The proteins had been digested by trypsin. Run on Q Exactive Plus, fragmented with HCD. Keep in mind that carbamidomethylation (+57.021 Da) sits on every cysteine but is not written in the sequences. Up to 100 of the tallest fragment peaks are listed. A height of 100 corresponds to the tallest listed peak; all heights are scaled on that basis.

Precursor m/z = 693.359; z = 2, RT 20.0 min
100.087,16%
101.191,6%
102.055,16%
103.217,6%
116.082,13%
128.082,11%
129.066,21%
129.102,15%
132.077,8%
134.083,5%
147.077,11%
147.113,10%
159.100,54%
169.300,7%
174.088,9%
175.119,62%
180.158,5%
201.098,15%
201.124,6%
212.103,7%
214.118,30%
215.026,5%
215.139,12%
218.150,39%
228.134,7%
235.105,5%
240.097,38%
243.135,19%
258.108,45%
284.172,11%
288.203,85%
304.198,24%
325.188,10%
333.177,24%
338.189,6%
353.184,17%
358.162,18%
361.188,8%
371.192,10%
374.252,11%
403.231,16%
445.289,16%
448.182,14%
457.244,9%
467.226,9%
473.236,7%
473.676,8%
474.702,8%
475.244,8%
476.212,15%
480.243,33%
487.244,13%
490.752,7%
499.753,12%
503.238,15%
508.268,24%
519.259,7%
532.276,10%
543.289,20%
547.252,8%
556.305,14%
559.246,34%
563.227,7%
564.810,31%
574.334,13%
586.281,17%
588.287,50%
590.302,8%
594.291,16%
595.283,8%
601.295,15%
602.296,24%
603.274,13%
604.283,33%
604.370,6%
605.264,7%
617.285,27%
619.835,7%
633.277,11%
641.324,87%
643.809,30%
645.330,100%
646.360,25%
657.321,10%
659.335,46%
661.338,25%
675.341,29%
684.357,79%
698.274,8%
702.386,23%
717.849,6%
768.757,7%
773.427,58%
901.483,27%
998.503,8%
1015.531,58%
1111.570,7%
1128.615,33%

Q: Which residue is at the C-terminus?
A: Arginine [R].

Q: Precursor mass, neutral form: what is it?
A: First m/z − 1.00728, then × 2: 1384.703 Da.

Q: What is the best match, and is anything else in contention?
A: EQLNQAQEAAKR, 99%

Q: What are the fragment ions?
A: 175.119 -> y(1), 374.252 -> y(3), 445.289 -> y(4), 574.334 -> y(5), 702.386 -> y(6), 773.427 -> y(7), 901.483 -> y(8), 1015.531 -> y(9), 508.268 -> y(9)++, 1128.615 -> y(10), 564.810 -> y(10)++, 258.108 -> b(2), 371.192 -> b(3), 998.503 -> y(9)-NH3, 499.753 -> y(9)-NH3++, 619.835 -> y(11)-H2O++, 240.097 -> b(2)-H2O, 353.184 -> b(3)-H2O, 467.226 -> b(4)-H2O, 595.283 -> b(5)-H2O, 102.055 -> a(1), 684.357 -> prec-H2O++

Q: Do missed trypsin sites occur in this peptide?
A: The sequence shows 1: after K11.